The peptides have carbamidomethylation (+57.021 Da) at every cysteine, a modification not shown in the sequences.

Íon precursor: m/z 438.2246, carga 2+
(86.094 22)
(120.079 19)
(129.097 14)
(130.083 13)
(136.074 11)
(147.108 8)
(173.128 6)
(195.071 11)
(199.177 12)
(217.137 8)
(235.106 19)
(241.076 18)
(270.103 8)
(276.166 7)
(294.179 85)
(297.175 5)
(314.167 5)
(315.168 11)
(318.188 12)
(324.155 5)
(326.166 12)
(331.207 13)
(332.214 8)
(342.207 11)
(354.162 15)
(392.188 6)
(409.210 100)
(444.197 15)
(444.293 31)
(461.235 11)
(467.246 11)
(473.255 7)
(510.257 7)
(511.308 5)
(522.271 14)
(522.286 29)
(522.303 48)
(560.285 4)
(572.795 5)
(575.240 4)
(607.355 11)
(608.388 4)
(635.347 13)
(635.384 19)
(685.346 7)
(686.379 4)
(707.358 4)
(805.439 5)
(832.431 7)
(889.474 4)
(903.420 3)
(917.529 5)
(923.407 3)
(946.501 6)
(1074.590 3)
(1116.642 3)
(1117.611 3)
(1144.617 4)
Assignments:
* 147.108 = y1
* 294.179 = y2
* 409.210 = y3
* 522.286 = y4
* 318.188 = y5++
* 241.076 = b2
* 354.162 = b3
* 467.246 = b4
* 130.083 = y1-NH3
* 276.166 = y2-H2O
* 326.166 = a3
* 86.094 = imm(L/I)
* 120.079 = imm(F)
Candidate sequences:
1. [Gln->pyro-Glu]-QELIDFK: 0.50
2. [Gln->pyro-Glu]-QELLDFK: 0.50
These differ only by I and L, which have the same mass.

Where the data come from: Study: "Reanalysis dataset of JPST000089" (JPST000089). Organism: Homo sapiens. Cleaved with trypsin. The data come from TripleTOF 5600.